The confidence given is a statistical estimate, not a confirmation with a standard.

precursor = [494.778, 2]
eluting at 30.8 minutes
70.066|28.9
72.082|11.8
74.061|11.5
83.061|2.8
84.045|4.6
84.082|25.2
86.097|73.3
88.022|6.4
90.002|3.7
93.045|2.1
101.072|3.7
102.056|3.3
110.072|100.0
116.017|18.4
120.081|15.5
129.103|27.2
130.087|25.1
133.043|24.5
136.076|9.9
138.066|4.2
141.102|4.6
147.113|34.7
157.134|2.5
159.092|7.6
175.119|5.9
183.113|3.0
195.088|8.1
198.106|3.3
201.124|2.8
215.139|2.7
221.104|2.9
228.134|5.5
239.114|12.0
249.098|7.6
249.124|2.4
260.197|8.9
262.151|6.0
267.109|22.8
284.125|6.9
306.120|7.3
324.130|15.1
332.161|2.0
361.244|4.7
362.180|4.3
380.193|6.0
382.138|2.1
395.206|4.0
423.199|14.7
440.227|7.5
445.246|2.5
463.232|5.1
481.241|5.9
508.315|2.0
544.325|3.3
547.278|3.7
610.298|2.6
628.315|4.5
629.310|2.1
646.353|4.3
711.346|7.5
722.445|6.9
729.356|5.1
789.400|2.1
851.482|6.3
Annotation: y1 +K = 147.113 | y2 +L = 260.197 | y3 +T = 361.244 | y4 +F = 508.315 | y6 +IT = 722.445 | y7 +E = 851.482 | b2 +HE = 267.109 | b3 +I = 380.193 | b4 +T = 481.241 | b5 +F = 628.315 | b6 +T = 729.356 | y1-H2O = 129.103 | y1-NH3 = 130.087 | b2-H2O = 249.098 | b3-H2O = 362.180 | b4-H2O = 463.232 | b5-H2O = 610.298 | b6-H2O = 711.346 | a2 = 239.114 | IT internal = 215.139 | TF internal = 249.124 | imm(T) = 74.061 | imm(E-H2O) = 84.045 | imm(K-NH3) = 84.082 | imm(L/I) = 86.097 | imm(E) = 102.056 | imm(H) = 110.072 | imm(F) = 120.081
Call: HEITFTLK
Confidence: almost certain, 99%
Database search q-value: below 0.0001; Residues whose order the peaks leave open: none

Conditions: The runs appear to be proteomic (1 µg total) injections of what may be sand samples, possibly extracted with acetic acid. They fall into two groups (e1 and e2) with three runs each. Proteins were subjected to digestion with trypsin. Fragmentation method: HCD.